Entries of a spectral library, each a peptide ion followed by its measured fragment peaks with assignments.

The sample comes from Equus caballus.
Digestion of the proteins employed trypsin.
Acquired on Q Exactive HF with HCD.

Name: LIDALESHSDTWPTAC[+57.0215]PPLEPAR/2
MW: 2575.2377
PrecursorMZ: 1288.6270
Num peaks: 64
199.181 41 a_2
225.099 36 internal SH
228.155 63
228.187 37
300.156 68 internal IDA
342.202 93 b_3
343.209 366 y_3
385.245 38 a_4
413.240 197 b_4
429.198 37 internal DALE
472.252 64 y_4
498.326 33 a_5
526.326 50 b_5
542.283 57
655.369 46 b_6
682.385 80 y_6
742.402 36 b_7
762.411 48 y_7-NH3
779.441 694 y_7
813.374 56
851.464 84 a_8
861.444 78 b_8-H2O
879.458 105 b_8
917.931 74 y_16++
939.472 226 y_8
960.443 32
961.450 88 y_17++
966.491 102 b_9
1010.514 98 y_9
1026.475 32
1081.519 146 b_10
1082.991 33
1083.508 37
1111.554 61 y_10
1118.047 48
1118.532 110
1119.011 41
1164.558 100 b_11-H2O
1176.044 74
1182.566 145 b_11
1208.610 999 y_11
1279.623 117 p-H2O++
1280.124 226 p-NH3++
1322.638 35
1324.602 33
1340.646 77 a_12
1350.633 131 b_12-H2O
1368.646 237 b_12
1394.692 216 y_12
1495.741 180 y_13
1610.766 154 y_14
1612.722 35
1637.799 42 b_15
1638.774 40
1677.705 54
1679.754 34
1697.806 283 y_15
1699.743 73
1797.813 123 b_16
1834.868 110 y_16
1921.882 106 y_17
2050.938 57 y_18
2052.892 34
2235.048 46 y_20
Assignment confidence: 0.99